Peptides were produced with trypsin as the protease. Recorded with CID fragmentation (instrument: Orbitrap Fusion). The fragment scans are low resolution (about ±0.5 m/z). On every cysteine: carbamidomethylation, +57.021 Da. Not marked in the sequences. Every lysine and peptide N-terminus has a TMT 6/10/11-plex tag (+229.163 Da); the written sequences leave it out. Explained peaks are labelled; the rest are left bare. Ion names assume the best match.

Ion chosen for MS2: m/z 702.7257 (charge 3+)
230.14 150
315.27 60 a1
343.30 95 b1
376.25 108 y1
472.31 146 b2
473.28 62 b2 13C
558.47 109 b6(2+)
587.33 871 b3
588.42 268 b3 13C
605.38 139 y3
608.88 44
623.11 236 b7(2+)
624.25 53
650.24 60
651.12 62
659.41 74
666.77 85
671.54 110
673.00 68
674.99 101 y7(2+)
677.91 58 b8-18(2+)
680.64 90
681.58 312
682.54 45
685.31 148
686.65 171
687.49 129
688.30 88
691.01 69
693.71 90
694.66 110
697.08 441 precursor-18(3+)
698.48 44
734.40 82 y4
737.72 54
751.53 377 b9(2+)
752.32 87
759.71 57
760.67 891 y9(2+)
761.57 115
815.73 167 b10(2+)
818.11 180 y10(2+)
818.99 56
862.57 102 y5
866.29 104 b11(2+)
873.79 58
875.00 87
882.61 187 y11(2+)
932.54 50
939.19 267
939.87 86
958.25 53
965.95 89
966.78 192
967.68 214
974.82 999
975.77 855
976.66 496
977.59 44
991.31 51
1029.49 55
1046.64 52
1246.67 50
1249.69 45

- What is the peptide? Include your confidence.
  LEDGNKEQEQTK
How sure: 99%

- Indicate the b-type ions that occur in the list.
  b1, b2, b3, b6, b7, b9, b10 and b11.